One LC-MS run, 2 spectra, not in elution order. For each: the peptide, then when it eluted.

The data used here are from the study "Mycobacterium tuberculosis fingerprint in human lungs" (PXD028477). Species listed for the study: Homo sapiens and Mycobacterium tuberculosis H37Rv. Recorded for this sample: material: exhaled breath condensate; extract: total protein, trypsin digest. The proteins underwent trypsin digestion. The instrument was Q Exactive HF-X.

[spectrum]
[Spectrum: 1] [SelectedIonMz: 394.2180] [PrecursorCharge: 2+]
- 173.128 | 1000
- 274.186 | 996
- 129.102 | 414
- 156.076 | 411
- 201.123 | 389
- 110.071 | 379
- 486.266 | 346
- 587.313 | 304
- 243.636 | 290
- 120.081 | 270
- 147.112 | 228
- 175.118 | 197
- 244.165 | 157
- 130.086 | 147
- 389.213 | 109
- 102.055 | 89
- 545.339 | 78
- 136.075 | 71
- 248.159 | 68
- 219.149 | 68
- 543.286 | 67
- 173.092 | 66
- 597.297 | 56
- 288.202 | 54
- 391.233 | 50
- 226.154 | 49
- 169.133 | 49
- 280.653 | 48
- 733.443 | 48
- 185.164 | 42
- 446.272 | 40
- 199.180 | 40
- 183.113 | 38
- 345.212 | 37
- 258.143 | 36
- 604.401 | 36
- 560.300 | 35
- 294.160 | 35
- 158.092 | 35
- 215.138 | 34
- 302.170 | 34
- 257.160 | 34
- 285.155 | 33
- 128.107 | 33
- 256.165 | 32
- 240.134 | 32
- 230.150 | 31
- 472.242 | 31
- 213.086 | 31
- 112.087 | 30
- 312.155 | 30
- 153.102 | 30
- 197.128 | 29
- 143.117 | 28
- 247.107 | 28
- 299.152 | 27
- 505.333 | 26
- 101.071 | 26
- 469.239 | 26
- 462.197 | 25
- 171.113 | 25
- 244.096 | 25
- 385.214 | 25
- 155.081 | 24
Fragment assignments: 112.09: imm(R-NH3), 158.09: y1-NH3, 173.13: a2, 175.12: y1, 183.11: b2-H2O, 197.13: int. LT-H2O, 201.12: b2, 213.09: int. PD, 215.14: int. LT, 243.64: y4++, 257.16: y2-NH3, 274.19: y2, 285.16: y5-H2O++, 294.16: y5++, 302.17: b3, 312.16: int. PDV, 385.21: prec-H2O++, 389.21: y3, 469.24: y4-NH3, 486.27: y4, 587.31: y5
Candidate sequences:
#1 SLTPDVR 98%
Retention time: 20.6 min

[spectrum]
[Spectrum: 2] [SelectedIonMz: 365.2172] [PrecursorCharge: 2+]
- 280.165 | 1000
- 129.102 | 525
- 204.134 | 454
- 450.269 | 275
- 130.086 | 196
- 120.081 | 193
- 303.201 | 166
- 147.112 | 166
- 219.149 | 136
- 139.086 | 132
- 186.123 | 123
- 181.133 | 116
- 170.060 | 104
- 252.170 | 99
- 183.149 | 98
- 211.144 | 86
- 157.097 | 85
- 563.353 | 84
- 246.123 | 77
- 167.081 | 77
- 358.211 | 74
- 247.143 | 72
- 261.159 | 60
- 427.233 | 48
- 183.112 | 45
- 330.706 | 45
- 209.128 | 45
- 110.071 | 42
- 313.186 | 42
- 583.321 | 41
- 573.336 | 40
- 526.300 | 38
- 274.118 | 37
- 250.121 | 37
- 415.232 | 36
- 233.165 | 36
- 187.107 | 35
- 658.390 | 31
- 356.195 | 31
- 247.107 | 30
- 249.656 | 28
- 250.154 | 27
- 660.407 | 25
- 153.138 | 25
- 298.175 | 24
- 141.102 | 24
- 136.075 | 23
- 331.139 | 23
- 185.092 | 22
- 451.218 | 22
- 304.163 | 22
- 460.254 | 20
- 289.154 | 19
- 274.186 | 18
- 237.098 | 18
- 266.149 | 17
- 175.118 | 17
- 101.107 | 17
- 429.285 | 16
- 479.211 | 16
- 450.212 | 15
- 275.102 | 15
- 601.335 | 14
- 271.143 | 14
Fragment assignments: 101.11: imm(K), 120.08: imm(F), 129.10: y1-H2O, 130.09: y1-NH3, 139.09: a2, 147.11: y1, 157.10: int. VG, 167.08: b2, 183.15: int. PL-CO, 186.12: y2-H2O, 187.11: y2-NH3, 204.13: y2, 211.14: int. PL, 219.15: int. FV-CO, 233.17: int. LF-CO, 247.14: int. FV, 252.17: a3, 261.16: int. LF, 280.17: b3, 303.20: y3, 304.16: int. FVG, 330.71: y6++, 358.21: int. PLF, 427.23: b4, 450.27: y4, 526.30: b5, 563.35: y5, 583.32: b6, 660.41: y6
Candidate sequences:
#1 S(-h2o)PLFVGK 90%
Retention time: 26.8 min